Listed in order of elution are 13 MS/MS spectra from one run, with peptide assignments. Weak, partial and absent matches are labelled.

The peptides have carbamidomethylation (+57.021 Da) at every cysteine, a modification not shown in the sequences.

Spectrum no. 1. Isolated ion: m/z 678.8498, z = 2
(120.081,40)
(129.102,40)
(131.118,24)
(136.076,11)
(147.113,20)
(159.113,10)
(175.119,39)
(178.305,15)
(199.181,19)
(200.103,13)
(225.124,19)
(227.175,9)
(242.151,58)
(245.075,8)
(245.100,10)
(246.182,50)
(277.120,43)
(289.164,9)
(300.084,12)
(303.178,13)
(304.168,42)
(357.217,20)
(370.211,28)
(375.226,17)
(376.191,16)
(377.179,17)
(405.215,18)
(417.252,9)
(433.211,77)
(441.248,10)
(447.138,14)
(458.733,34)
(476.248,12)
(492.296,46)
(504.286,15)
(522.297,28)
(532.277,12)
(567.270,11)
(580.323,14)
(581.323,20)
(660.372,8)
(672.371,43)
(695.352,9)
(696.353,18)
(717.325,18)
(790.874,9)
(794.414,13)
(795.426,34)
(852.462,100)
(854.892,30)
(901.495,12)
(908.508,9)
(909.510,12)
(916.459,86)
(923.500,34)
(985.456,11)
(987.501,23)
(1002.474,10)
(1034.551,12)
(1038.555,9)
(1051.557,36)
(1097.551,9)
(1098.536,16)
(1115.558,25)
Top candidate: LQQAPM[+15.9949]PVVSN[+0.9840]R - highly likely
Annotation:
* 852.462 = y8-CH4SO
* 916.459 = y8
* 242.151 = b2
* 672.371 = y6
* 175.119 = y1
* 1051.557 = y10-CH4SO
* 458.733 = y8++
* 923.500 = y9-CH4SO
* 370.211 = b3
* 1115.558 = y10
* 987.501 = y9
* 225.124 = b2-NH3
* 377.179 = y3
* 1098.536 = y10-NH3
* 476.248 = y4
* 441.248 = b4
* 1097.551 = y10-H2O

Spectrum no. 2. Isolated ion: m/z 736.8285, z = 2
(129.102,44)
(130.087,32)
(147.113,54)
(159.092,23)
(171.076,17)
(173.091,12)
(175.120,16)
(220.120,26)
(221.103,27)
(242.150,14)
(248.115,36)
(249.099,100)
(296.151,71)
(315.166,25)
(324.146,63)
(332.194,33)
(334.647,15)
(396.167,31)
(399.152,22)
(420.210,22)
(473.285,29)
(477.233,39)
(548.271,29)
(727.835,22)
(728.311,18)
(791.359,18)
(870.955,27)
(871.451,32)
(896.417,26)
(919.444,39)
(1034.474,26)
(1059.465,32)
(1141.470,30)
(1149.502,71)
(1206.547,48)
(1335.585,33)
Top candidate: HWDDGSNSVE[+14.0157]NAK - more likely than not; or HWDD[+14.0157]GSNSVENAK - less likely
The site of the modification is ambiguous.
Annotation, taking the likeliest candidate:
* 1149.502 = y11
* 296.151 = a2
* 324.146 = b2
* 147.113 = y1
* 129.102 = y1-H2O
* 919.444 = y9
* 332.194 = y3
* 1335.585 = y12
* 130.087 = y1-NH3
* 1034.474 = y10
* 315.166 = y3-NH3
* 159.092 = immonium W
* 728.311 = parent-NH3++

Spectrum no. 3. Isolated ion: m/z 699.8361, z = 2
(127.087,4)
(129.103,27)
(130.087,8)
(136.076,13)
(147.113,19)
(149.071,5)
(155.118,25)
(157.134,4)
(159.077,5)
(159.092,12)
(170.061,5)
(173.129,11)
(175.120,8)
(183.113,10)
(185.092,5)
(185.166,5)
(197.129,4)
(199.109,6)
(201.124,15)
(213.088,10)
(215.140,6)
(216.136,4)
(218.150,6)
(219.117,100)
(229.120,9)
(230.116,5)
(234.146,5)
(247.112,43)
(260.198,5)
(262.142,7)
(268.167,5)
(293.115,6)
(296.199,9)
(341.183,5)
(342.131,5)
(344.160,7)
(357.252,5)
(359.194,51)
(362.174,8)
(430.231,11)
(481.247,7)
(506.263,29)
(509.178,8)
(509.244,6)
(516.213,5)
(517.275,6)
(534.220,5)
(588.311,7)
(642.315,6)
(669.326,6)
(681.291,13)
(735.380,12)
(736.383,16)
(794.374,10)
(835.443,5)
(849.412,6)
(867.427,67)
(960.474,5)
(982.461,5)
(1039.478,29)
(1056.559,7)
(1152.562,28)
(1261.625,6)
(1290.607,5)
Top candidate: not identified

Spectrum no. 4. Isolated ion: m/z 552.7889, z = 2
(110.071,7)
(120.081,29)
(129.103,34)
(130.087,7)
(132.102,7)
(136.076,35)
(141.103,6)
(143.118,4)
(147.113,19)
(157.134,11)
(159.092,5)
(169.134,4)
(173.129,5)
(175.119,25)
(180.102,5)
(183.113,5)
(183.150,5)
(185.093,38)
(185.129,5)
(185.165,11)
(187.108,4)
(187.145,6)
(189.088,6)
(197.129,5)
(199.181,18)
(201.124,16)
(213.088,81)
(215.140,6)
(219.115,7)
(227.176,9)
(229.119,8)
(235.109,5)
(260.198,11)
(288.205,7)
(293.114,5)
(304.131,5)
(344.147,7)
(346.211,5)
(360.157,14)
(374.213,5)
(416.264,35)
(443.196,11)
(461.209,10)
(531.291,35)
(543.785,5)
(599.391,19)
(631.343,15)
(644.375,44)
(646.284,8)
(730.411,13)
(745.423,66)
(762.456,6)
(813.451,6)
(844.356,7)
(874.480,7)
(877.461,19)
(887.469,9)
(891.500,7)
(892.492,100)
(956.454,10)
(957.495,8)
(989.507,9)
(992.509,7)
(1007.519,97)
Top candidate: PN[+0.9840]FTIDQIR - almost certain
Annotation:
* 892.492 = y7
* 1007.519 = y8
* 213.088 = b2
* 745.423 = y6
* 644.375 = y5
* 185.093 = a2
* 416.264 = y3
* 531.291 = y4
* 120.081 = immonium F
* 175.119 = y1
* 201.124 = int ID-CO
* 360.157 = b3
* 443.196 = b4-H2O
* 461.209 = b4
* 989.507 = y8-H2O
* 229.119 = int ID
* 874.480 = y7-H2O
* 288.205 = y2
* 215.140 = int TI
* 187.145 = int TI-CO
* 197.129 = int TI-H2O
* 543.785 = parent-H2O++

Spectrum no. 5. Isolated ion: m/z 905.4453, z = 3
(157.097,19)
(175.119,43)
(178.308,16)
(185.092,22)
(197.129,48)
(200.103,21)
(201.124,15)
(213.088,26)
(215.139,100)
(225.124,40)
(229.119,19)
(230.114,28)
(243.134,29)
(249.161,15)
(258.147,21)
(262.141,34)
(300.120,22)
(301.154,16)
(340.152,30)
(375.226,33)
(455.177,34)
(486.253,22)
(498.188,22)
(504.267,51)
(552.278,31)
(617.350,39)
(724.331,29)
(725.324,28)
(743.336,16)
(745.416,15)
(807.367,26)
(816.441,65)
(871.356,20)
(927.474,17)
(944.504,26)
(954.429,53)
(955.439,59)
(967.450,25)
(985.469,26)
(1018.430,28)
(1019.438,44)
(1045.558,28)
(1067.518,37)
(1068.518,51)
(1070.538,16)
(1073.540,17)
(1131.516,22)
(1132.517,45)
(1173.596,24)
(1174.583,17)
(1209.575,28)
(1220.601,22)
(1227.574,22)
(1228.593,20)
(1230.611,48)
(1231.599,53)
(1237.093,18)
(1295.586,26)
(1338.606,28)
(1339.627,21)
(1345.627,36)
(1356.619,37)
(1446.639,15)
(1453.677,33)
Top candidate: ELDDLNERLEEQGGATQAQIELN[+0.9840]K - almost certain
Annotation:
* 215.139 = a2
* 816.441 = y7
* 504.267 = y4
* 1230.611 = y12
* 225.124 = b2-H2O
* 617.350 = y5
* 1356.619 = b11
* 262.141 = y2
* 455.177 = b4-H2O
* 375.226 = y3
* 340.152 = b3-H2O
* 243.134 = b2
* 1209.575 = b10-H2O
* 1045.558 = y9
* 1338.606 = b11-H2O
* 230.114 = int TQ
* 985.469 = b8
* 944.504 = y8
* 967.450 = b8-H2O
* 1173.596 = y11
* 486.253 = y4-H2O
* 1227.574 = b10
* 1339.627 = b11-NH3
* 200.103 = int QA
* 229.119 = int LD
* 927.474 = y8-NH3
* 201.124 = int LD-CO
* 745.416 = y6

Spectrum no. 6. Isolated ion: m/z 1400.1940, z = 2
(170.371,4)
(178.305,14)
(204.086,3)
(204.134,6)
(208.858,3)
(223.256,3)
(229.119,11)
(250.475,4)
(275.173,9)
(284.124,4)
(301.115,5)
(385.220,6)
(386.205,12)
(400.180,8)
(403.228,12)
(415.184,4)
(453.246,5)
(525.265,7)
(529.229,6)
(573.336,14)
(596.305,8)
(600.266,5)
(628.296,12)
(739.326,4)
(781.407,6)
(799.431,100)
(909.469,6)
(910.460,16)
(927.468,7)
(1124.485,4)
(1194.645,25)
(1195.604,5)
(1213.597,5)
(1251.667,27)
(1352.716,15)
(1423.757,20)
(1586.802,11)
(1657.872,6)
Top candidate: no reliable match

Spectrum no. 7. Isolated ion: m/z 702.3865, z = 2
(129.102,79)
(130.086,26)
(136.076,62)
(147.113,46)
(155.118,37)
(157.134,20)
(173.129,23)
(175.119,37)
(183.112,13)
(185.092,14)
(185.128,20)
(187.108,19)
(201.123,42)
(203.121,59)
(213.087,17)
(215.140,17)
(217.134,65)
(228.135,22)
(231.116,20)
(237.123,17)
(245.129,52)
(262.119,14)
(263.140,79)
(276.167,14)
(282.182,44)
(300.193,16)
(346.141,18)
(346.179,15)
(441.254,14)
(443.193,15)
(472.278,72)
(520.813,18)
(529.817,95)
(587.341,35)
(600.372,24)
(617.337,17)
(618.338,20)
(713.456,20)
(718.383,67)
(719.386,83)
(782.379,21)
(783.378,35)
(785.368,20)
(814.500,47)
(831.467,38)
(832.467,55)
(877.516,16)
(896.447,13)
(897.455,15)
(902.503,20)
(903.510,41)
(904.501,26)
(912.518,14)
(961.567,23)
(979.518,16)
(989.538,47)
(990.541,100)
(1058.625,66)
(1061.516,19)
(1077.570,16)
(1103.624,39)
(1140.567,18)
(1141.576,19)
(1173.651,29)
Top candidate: unassigned

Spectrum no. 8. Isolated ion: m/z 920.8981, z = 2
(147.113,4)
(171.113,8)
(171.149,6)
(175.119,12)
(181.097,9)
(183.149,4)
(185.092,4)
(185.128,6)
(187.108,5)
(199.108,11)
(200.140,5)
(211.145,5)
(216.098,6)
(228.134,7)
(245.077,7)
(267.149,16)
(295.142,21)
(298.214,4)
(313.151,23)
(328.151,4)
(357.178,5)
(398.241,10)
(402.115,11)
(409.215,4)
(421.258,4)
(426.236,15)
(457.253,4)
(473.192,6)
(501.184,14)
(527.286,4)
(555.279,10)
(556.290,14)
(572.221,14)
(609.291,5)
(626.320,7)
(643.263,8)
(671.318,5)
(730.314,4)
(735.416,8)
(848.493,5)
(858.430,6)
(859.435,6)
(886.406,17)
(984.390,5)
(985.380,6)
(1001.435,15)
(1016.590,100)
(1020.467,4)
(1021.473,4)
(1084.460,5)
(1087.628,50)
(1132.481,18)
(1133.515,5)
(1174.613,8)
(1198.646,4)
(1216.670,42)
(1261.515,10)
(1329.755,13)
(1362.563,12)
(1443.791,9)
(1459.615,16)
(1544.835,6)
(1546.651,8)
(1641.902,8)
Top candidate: FFAPTEM[+15.9949]N[+0.9840]SQDFFSR - about even
Annotation:
* 295.142 = b2
* 886.406 = y7
* 267.149 = a2
* 1001.435 = y8
* 556.290 = y4
* 175.119 = y1
* 1546.651 = y13
* 671.318 = y5
* 409.215 = y3

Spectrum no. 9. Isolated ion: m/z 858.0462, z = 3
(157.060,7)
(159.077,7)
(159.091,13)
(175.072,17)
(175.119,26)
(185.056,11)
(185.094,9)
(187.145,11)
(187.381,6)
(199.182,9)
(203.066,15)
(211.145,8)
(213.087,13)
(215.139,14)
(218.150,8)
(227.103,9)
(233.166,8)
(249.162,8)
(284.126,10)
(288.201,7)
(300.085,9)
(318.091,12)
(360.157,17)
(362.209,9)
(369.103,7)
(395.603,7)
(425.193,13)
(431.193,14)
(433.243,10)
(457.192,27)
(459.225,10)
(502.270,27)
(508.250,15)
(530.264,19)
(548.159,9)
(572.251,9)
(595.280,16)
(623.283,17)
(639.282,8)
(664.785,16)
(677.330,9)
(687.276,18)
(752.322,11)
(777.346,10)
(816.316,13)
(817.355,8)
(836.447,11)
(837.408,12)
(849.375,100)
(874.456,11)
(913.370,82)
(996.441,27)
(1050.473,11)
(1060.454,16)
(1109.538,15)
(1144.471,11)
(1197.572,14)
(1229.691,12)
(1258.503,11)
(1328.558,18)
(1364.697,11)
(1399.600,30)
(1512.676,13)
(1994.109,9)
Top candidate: DADSSAELSN[+0.9840]HLASLFPEDSM[+15.9949]YR - highly likely
Annotation:
* 849.375 = y7-CH4SO
* 913.370 = y7
* 1399.600 = b14
* 457.192 = y7++
* 996.441 = y8-CH4SO
* 175.119 = y1
* 687.276 = y5
* 623.283 = y5-CH4SO
* 1060.454 = y8
* 508.250 = y4-CH4SO
* 425.193 = y7-CH4SO++
* 1512.676 = b15
* 816.316 = y6
* 752.322 = y6-CH4SO
* 572.251 = y4
* 159.077 = a2

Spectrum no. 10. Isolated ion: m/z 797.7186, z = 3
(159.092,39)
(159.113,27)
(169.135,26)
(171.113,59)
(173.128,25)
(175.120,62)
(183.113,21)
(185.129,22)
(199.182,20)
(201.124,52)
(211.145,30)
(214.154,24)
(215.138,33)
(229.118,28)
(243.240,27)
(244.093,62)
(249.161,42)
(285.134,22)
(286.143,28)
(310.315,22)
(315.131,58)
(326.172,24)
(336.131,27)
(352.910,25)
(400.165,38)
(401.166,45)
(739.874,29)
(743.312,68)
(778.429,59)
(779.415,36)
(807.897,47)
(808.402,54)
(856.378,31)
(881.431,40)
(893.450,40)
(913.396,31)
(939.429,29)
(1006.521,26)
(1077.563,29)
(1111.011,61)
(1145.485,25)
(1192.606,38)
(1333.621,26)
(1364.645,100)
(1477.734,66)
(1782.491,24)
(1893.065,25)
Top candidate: GIDDLDFHIGDEAIDKPGYATK as its M+1 isotope - highly likely
Annotation:
* 1364.645 = y13
* 1477.734 = y14
* 171.113 = b2
* 808.402 = y15++ isotope
* 807.897 = y15++
* 401.166 = b4
* 881.431 = y16++
* 1192.606 = y11
* 913.396 = b8
* 286.143 = b3

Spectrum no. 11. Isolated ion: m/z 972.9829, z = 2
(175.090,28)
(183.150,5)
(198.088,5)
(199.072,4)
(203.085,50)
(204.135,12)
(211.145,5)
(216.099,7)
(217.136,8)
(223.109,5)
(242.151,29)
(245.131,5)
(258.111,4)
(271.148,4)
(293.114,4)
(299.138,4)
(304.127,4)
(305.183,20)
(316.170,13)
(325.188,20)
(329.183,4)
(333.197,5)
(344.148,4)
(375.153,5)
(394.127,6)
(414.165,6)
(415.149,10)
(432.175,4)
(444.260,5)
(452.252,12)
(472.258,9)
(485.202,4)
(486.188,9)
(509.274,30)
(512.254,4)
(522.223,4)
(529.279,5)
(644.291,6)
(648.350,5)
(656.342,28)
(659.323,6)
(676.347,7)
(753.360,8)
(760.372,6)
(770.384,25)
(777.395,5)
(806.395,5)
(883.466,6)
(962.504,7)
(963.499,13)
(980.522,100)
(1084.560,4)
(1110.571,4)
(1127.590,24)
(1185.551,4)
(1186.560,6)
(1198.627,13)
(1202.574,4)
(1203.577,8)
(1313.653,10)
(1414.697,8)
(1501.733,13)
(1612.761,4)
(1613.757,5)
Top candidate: no confident match

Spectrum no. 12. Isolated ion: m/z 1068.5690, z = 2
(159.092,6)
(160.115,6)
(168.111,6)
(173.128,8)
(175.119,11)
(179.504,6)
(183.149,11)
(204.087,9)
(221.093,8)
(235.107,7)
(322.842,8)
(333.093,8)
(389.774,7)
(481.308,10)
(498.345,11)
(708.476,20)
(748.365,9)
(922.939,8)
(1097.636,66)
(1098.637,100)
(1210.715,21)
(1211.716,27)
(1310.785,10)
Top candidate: YGITDEM[+15.9949]VLPYEPIPIIR as its M+1 isotope - highly likely
Annotation:
* 1098.637 = y9 isotope
* 1097.636 = y9
* 1211.716 = y10 isotope
* 1210.715 = y10
* 708.476 = y6
* 175.119 = y1
* 498.345 = y4
* 481.308 = y4-NH3
* 221.093 = b2

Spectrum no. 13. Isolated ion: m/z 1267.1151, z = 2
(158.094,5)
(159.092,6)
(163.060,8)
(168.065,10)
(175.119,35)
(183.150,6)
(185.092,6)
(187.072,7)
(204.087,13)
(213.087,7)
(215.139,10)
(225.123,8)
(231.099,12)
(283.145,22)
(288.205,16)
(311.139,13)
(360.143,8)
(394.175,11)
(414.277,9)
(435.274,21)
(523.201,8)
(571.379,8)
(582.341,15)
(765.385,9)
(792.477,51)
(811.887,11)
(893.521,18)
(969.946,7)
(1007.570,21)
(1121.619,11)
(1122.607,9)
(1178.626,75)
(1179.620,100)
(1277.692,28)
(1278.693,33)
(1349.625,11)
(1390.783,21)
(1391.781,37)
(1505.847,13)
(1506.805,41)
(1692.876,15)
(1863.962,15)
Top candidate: FYTEEGNWDLVGN[+0.9840]NTPIFFIR - highly likely
Annotation:
* 1179.620 = y10
* 792.477 = y6
* 1506.805 = y13
* 1391.781 = y12
* 175.119 = y1
* 1278.693 = y11
* 283.145 = a2
* 1007.570 = y8
* 435.274 = y3
* 893.521 = y7
* 288.205 = y2
* 582.341 = y4
* 1863.962 = y16
* 1692.876 = y14
* 311.139 = b2
* 231.099 = int TE
* 394.175 = b3-H2O
* 1122.607 = y9
* 360.143 = int TEE
* 187.072 = int EG
* 213.087 = int TE-H2O
* 159.092 = immonium W
* 158.094 = y1-NH3

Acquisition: Sample conditions: organism: Pseudodiploria clivosa; material: coral nubbin (tissue with skeleton). Protease for the digest: trypsin. Instrument: Orbitrap Fusion Lumos.